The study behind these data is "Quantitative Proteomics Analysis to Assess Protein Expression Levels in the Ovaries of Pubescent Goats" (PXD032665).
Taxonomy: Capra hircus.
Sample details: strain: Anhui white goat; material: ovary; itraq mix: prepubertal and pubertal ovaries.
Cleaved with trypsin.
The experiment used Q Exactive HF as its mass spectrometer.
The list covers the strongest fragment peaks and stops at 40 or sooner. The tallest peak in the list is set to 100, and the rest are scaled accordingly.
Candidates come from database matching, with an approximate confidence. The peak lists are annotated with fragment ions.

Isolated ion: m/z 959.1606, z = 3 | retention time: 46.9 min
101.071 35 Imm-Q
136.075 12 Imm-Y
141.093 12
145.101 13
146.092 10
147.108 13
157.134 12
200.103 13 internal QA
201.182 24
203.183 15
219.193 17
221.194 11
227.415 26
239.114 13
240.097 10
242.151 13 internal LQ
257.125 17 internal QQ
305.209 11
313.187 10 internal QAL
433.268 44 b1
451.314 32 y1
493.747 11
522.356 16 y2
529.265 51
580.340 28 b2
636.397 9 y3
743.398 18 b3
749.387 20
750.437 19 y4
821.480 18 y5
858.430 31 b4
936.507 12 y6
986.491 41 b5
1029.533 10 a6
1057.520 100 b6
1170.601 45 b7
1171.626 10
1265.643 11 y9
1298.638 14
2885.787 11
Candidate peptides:
* [iTRAQ8plex]-QFYDQALQQAIVDDDANNAK[iTRAQ8plex] (confidence 99%)
PTMs: an iTRAQ 8-plex tag on the N-terminus and an iTRAQ 8-plex tag on K20
Chemical formula: C111[13C]14H195N33[15N]2O42
Calculated mass: 2874.4609 Da
Bond coverage: 14 of 19
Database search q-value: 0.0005
Measured neutral mass: 2874.460 Da
Order taken from the database: Q8-I11, V12-D14